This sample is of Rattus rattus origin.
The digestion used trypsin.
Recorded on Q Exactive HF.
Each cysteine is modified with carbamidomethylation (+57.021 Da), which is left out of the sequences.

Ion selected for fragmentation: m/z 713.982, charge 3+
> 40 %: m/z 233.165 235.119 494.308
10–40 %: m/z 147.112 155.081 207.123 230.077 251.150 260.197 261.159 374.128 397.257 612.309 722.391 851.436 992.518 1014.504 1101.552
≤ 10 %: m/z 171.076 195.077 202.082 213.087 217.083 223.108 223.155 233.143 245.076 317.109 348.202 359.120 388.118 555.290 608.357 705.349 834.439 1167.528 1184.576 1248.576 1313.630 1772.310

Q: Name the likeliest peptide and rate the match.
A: FLGSNDEEM(ox)SYENNPHIK, 0.99

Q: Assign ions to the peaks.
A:
147.11  y1
202.08  int SN
207.12  int PH-CO
217.08  int DE-CO
223.16  int HI-CO
230.08  int ND
233.17  a2
235.12  int PH
245.08  int DE
251.15  int HI
260.20  y2
261.16  b2
317.11  int SND
348.20  int PHI
359.12  int NDE
374.13  int GSND
397.26  y3
494.31  y4
608.36  y5
722.39  y6
851.44  y7
1014.50  y8
1101.55  y9
1184.58  y10-CH4SO
1248.58  y10

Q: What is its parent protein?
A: Collagen alpha-1(XI) chain (Col11a1, P20909, Rattus norvegicus), residues 1732 to 1749; number of other genes with the same peptide: 1.

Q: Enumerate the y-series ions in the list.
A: y1, y2, y3, y4, y5, y6, y7, y8, y9 and y10.

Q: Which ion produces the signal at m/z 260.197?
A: That's y2 at m/z 260.197, in other words the last 2 residues (IK), charge 1+.

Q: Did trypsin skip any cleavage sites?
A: No missed sites.